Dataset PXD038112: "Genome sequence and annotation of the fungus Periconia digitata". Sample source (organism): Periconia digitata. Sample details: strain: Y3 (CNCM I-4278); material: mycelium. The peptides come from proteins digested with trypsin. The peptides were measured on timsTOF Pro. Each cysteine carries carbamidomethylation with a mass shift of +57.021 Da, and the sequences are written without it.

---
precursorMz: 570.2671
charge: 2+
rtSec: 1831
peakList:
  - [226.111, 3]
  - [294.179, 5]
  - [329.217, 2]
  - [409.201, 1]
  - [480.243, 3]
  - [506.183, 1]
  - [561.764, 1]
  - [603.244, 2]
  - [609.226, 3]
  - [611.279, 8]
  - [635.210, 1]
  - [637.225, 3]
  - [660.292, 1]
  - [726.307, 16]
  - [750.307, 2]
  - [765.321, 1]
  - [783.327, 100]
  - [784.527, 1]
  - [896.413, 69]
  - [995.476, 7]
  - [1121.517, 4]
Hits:
#1 GSVLGDMADFK (0.99)
Modifications: none
Monoisotopic mass: 1138.5329 Da
Error: -11.6 ppm
Intensity explained: 90%
Bonds covered: 8 of 10
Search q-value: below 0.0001
Protein match: Uncharacterized protein (PDIGIT_LOCUS2632, A0A9W4U757)
Location: 410-420
Order taken from the database: G1-S2, F10-K11
Peak labels:
294.18 → y2
409.20 → y3
480.24 → y4
611.28 → y5
660.29 → b7
726.31 → y6
765.32 → y7-H2O
783.33 → y7
896.41 → y8
995.48 → y9